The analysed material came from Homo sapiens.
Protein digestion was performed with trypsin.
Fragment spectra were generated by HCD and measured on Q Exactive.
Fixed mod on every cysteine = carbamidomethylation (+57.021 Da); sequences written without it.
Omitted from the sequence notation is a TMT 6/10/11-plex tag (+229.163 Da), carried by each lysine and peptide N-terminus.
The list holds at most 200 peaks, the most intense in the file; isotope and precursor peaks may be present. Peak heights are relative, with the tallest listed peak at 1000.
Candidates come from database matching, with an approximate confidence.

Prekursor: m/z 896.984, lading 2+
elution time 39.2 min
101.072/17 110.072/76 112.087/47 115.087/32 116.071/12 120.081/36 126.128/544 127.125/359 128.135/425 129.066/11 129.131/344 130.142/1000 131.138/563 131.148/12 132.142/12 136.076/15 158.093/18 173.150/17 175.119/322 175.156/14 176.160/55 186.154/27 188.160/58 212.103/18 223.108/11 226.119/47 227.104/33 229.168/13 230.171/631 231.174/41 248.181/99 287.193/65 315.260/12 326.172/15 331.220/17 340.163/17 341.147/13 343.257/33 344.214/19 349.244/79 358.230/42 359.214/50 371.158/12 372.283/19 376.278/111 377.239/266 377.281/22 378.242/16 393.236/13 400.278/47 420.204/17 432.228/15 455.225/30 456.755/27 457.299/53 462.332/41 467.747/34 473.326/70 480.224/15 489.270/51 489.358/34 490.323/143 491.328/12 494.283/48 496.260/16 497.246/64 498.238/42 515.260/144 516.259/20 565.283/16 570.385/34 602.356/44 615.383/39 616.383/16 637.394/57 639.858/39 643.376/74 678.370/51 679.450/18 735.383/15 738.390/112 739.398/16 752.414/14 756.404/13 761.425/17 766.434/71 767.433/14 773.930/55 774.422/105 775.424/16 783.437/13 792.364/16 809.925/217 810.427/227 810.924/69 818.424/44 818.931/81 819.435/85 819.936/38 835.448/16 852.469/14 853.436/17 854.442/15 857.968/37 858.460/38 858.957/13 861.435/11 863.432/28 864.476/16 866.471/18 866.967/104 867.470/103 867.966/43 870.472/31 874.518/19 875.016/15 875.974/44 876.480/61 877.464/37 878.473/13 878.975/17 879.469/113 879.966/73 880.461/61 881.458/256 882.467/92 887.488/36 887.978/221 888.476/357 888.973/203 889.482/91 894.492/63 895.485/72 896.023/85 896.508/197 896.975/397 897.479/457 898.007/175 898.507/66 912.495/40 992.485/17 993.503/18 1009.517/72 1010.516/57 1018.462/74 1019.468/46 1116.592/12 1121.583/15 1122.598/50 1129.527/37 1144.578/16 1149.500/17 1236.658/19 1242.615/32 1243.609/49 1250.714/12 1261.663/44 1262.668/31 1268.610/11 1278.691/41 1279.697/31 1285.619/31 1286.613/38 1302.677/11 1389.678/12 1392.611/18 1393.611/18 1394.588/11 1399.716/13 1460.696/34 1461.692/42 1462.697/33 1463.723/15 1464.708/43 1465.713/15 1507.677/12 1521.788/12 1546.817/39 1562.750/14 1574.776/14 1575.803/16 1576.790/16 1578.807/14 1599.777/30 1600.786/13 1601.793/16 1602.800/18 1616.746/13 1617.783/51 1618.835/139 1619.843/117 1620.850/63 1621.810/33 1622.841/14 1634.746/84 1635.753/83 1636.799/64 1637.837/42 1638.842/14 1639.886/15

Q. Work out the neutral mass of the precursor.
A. 1791.953 Da [(m/z − 1.00728) × 2].

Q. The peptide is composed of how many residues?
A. The peptide is 12 residues long.

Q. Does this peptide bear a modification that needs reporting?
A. No, nothing to report.

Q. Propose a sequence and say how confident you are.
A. FIFEDQIRPQDR
Estimated probability: 99%
Other candidates: n/a

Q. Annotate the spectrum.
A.
130.142: reporter ion
230.171: tag ion
131.138: reporter ion
126.128: reporter ion
897.479: p^2+ M+1
128.135: reporter ion
896.975: p^2+
127.125: reporter ion
888.476: p-NH3^2+
129.131: reporter ion
175.119: y1
377.239: b1
881.458: b5
810.427: b11^2+ M+1
887.978: p-H2O^2+
809.925: b11^2+
888.973: p-NH3^2+ M+1
515.260: y4
490.323: b2
1618.835: b11
1619.843: b11 M+1
882.467: b5 M+1
889.482: p-NH3^2+ M+2
349.244: a1
1009.517: b6
766.434: b4
810.924: b11^2+ M+2
497.246: y4-H2O
894.492: y7-H2O
1620.850: b11 M+2
1010.516: b6 M+1
637.394: b3
1122.598: b7
112.087: imm(R-NH3)
226.119: int. PQ
1261.663: b8-NH3
498.238: y4-NH3
231.174: tag ion M+1
462.332: a2
1278.691: b8
912.495: y7
639.858: b8^2+
1286.613: y10-NH3
120.081: imm(F)
1285.619: y10-H2O
1262.668: b8-NH3 M+1
1279.697: b8 M+1
456.755: y7^2+
516.259: y4 M+1
158.093: y1-NH3
1602.800: b11-NH3 M+1
992.485: b6-NH3
101.072: imm(Q)
378.242: b1 M+1
1601.793: b11-NH3
752.414: b10^2+
767.433: b4 M+1
341.147: int. PQD
1399.716: y11-NH3
1250.714: a8
491.328: b2 M+1
132.142: reporter ion M+1
131.148: reporter ion

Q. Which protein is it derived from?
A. Band 3 anion transport protein (SLC4A1, P02730), residues 139 to 150.

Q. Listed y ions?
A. y1, y4 and y7.

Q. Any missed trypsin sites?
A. No missed cleavages.